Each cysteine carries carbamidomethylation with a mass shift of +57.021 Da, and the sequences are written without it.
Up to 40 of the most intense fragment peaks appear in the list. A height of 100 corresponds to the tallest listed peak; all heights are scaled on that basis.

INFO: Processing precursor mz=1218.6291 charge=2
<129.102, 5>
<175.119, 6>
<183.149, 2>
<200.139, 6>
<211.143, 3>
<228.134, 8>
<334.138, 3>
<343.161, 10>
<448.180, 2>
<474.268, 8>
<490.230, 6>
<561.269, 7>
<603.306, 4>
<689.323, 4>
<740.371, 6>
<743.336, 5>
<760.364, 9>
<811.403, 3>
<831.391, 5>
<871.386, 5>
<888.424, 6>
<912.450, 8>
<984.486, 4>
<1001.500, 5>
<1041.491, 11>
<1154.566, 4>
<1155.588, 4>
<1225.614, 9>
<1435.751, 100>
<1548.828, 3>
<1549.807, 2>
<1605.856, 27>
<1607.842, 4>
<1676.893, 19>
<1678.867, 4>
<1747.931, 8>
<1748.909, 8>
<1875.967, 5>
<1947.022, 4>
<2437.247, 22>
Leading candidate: NIDFAQAAGLPLAIETAHEGLER, probability 0.99
Mods: none; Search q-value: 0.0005; Source protein: Enoyl reductase (ER) domain-containing protein (LOC100825430, I1I6Q9); Protein positions: 197-219; Observed mass: 2435.244 Da; Residues whose order the peaks leave open: N1-I2, P11-L12, G20-E22
Fragment assignments:
<129.102, 5> [unknown]
<175.119, 6> [y1]
<183.149, 2> [internal LP-CO]
<200.139, 6> [a2]
<211.143, 3> [internal LP]
<228.134, 8> [b2]
<334.138, 3> [internal DFA]
<343.161, 10> [b3]
<448.180, 2> [unknown]
<474.268, 8> [y4]
<490.230, 6> [b4]
<561.269, 7> [b5]
<603.306, 4> [y5]
<689.323, 4> [b6]
<740.371, 6> [y6]
<743.336, 5> [b7-NH3]
<760.364, 9> [b7]
<811.403, 3> [y7]
<831.391, 5> [b8]
<871.386, 5> [b9-NH3]
<888.424, 6> [b9]
<912.450, 8> [y8]
<984.486, 4> [b10-NH3]
<1001.500, 5> [b10]
<1041.491, 11> [y9]
<1154.566, 4> [y10]
<1155.588, 4> [unknown]
<1225.614, 9> [y11]
<1435.751, 100> [y13]
<1548.828, 3> [y14]
<1549.807, 2> [unknown]
<1605.856, 27> [y15]
<1607.842, 4> [b16-H2O]
<1676.893, 19> [y16]
<1678.867, 4> [b17-H2O]
<1747.931, 8> [y17]
<1748.909, 8> [unknown]
<1875.967, 5> [y18]
<1947.022, 4> [y19]
<2437.247, 22> [unknown]

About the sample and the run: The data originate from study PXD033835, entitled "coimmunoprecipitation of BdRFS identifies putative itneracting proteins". The sample was sourced from Brachypodium distachyon. Experimental condition: material: leaf; health: healthy; extract: co-immunoprecipitation eluate, in-gel trypsin digest. Digestion was done with trypsin. The instrument used was Q Exactive HF. Fragment peaks have been charge-reduced to 1+ wherever their charge could be determined.